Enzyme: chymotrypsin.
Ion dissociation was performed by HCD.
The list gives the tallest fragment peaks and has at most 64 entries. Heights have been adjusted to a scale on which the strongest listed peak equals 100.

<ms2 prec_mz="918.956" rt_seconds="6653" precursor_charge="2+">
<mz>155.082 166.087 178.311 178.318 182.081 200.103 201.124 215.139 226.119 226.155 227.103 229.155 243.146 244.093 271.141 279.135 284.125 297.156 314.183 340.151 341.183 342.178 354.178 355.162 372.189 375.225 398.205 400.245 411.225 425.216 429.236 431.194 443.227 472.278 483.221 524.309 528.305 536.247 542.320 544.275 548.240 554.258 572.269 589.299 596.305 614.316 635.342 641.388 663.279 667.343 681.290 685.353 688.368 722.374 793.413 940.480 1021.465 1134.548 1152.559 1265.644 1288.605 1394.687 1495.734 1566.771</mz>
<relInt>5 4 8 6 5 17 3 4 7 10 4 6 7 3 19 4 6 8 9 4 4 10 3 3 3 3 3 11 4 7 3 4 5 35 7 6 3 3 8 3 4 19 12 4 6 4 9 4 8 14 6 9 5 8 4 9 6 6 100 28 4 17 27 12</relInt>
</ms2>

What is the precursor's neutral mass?
Computed: 1835.897 Da. Method: (m/z − 1.00728) × 2.

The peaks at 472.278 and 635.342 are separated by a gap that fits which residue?
Gap of 163.064 observed, consistent with residue mass 163.063 for tyrosine (Y).

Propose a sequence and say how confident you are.
GAAAATEIPDFASYPKDL (prob. 0.99)

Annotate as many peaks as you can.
[(200.103, "b3"), (226.155, "internal PK"), (243.146, "a4"), (271.141, "b4"), (314.183, "a5"), (341.183, "internal PKD"), (342.178, "b5"), (375.225, "y3"), (425.216, "b6-H2O"), (431.194, "internal PDFA"), (443.227, "b6"), (472.278, "y4"), (544.275, "a7"), (554.258, "b7-H2O"), (572.269, "b7"), (635.342, "y5"), (667.343, "b8-H2O"), (681.290, "internal PDFASY"), (685.353, "b8"), (722.374, "y6"), (793.413, "y7"), (940.480, "y8"), (1134.548, "y10-H2O"), (1152.559, "y10"), (1265.644, "y11"), (1394.687, "y12"), (1495.734, "y13"), (1566.771, "y14")]

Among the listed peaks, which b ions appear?
b3, b4, b5, b6, b7 and b8.

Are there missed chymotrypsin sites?
1, after F11.

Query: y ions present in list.
y3, y4, y5, y6, y7, y8, y10, y11, y12, y13 and y14.